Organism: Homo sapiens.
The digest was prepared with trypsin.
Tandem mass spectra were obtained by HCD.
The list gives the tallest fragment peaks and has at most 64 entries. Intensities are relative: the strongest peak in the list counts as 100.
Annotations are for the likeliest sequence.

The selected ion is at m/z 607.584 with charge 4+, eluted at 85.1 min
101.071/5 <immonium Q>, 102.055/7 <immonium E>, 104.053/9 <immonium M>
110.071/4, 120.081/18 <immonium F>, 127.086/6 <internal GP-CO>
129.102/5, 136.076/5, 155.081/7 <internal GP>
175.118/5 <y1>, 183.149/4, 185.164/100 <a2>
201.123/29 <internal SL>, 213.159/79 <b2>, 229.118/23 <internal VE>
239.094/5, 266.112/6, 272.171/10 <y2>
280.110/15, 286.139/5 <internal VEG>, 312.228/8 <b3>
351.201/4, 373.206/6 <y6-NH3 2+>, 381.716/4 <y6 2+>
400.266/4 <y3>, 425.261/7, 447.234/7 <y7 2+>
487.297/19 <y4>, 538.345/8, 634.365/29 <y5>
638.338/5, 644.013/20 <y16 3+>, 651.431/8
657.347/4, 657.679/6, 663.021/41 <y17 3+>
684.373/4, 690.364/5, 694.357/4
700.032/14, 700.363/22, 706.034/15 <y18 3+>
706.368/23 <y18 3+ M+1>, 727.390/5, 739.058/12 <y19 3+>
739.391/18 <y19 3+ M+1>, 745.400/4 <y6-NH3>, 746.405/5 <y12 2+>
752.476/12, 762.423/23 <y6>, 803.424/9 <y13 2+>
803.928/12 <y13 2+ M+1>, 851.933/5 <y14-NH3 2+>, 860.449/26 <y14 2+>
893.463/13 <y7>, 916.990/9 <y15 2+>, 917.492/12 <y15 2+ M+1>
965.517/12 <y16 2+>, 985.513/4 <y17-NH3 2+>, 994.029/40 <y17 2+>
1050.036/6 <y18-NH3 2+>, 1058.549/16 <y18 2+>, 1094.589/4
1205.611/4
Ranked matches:
* VLVEGPLNNLRESLMQFSKPR: 0.99
Modifications: none | Molecular formula: C107H179N31O31S | Calculated monoisotopic mass: 2426.3104 Da | Intensity explained: 81% | Neutral mass: 2426.307 Da | Order taken from the database: V1-L2, L10-L14